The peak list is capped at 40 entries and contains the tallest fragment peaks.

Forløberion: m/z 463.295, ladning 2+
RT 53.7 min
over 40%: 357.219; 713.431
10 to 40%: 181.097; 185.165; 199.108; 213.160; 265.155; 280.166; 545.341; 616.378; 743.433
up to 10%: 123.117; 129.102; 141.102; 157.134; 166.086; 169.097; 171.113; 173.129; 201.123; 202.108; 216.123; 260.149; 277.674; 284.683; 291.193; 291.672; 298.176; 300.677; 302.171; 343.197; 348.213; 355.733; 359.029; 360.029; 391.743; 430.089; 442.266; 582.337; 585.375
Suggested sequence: LVPASRVAL (0.55); IVPLQRSL (0.35)
Observed mass: 924.575 Da
Ion assignments (best match):
545.341 → y5
616.378 → y6
713.431 → y7
357.219 → y7(2+)
213.160 → b2
348.213 → y7-H2O(2+)
185.165 → a2
141.102 → internal-PA-CO
169.097 → internal-PA
171.113 → internal-VA
582.337 → internal-PASRVA

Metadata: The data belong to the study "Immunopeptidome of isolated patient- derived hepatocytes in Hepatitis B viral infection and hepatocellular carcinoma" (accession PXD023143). The sample was prepared from Homo sapiens. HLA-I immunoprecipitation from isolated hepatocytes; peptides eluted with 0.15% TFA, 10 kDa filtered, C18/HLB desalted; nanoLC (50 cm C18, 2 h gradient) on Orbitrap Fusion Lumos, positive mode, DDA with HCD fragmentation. Note that the peptides were measured with no protease digestion. The measurements used Orbitrap Fusion Lumos as the mass spectrometer and HCD for fragmentation.